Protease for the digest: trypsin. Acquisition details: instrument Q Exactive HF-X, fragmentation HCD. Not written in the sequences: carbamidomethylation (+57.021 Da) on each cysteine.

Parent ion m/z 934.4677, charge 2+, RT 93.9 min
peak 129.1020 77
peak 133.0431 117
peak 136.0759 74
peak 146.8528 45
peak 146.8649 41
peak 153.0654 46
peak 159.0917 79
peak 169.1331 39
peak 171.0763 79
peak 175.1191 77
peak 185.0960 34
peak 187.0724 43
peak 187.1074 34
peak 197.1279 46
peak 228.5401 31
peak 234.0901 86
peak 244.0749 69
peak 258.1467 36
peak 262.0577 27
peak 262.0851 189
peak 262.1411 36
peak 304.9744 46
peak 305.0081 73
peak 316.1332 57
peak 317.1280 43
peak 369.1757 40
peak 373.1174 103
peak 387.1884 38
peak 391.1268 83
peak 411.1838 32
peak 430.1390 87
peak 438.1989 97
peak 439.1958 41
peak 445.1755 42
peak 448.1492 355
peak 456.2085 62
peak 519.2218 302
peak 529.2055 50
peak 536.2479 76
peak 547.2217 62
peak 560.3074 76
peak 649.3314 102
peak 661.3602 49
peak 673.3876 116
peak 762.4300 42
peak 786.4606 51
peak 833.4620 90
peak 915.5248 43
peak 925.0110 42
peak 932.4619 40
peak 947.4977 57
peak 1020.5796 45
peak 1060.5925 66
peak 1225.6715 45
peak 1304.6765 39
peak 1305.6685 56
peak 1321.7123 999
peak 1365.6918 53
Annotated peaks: -
Candidates: no confident match